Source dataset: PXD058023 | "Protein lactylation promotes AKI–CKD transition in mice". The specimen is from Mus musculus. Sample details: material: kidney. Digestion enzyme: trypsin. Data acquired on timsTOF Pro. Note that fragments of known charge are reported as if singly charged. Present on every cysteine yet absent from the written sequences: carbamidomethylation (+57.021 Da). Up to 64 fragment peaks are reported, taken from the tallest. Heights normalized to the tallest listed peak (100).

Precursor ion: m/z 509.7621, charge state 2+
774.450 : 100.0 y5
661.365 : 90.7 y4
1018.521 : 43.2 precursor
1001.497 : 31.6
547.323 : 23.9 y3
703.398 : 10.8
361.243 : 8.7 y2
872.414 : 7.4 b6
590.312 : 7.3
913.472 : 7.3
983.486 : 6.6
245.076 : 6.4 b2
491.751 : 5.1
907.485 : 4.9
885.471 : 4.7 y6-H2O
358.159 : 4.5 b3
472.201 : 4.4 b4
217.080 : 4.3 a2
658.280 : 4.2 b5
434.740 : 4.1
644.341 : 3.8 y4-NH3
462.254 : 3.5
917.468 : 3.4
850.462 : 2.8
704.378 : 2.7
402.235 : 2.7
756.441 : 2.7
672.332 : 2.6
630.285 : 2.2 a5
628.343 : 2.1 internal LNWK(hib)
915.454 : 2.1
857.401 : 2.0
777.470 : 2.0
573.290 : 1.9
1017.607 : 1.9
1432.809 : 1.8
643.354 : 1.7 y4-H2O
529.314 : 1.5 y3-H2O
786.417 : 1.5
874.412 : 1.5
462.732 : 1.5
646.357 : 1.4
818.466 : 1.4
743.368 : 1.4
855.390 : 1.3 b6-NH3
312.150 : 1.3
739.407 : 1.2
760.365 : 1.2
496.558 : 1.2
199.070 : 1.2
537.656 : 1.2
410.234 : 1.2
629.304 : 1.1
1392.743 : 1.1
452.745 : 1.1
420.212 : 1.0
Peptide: DELNWK(hib)K
Probability: 90%
PTMs: hydroxyisobutyrylation on K6
Molecular formula: C46H71N11O15
Precursor error: -3.4 ppm
Bonds covered: 5 of 6
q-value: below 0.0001
Species: Mus musculus
Order not shown by the fragments: D1-E2